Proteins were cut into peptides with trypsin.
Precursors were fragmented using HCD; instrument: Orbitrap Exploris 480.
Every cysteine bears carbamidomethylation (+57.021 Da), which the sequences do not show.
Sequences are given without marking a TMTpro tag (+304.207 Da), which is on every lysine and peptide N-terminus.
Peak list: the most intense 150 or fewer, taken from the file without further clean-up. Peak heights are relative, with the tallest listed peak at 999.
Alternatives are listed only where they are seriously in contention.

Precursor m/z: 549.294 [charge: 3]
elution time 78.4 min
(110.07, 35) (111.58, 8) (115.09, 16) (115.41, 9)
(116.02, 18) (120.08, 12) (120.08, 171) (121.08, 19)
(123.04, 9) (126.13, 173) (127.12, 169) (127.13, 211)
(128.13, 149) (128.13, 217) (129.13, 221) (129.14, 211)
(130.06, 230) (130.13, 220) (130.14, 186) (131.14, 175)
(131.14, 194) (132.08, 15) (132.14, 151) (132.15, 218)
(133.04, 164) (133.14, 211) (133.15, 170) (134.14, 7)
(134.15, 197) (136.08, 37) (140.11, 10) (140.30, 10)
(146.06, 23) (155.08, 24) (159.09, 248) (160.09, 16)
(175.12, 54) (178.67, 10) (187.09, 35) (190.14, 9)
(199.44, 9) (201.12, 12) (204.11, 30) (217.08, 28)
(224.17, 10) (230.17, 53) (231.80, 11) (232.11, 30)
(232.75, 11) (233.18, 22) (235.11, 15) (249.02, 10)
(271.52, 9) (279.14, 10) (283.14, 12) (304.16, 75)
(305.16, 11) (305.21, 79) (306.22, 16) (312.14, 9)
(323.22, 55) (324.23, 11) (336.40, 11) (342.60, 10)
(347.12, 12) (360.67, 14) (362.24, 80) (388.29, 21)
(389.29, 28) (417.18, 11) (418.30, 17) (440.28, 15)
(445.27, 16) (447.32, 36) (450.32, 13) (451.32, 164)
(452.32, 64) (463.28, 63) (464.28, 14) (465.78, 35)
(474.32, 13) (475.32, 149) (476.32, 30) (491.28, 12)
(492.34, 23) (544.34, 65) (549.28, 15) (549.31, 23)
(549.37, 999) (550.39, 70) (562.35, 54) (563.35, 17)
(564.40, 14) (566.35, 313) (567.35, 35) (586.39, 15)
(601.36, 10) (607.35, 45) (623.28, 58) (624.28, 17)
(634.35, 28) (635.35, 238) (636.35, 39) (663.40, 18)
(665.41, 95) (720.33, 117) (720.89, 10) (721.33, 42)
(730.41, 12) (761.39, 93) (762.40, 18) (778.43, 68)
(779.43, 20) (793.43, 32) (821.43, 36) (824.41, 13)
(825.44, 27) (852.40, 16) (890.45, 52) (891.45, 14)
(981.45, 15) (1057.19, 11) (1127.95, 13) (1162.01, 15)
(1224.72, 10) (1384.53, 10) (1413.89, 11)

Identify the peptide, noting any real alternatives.
GICWCVDK (prob. 99%)

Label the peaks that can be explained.
126.13 is tag reporter, 127.12 is tag reporter, 127.13 is tag reporter, 128.13 is tag reporter, 128.13 is tag reporter, 129.13 is tag reporter, 129.14 is tag reporter, 130.13 is tag reporter, 130.14 is tag reporter, 131.14 is tag reporter, 131.14 is tag reporter, 132.14 is tag reporter, 132.15 is tag reporter, 133.04 is imm. C(cam), 133.14 is tag reporter, 133.15 is tag reporter, 134.14 is tag reporter, 134.15 is tag reporter, 159.09 is imm. W, 160.09 is imm. W iso1, 305.21 is whole tag, 306.22 is whole tag iso1, 347.12 is internal CW, 362.24 is b1, 447.32 is a2, 451.32 is y1, 452.32 is y1 iso1, 475.32 is b2, 476.32 is b2 iso1, 566.35 is y2, 567.35 is y2 iso1, 607.35 is a3, 635.35 is b3, 636.35 is b3 iso1, 665.41 is y3, 793.43 is a4, 821.43 is b4, 825.44 is y4, 981.45 is b5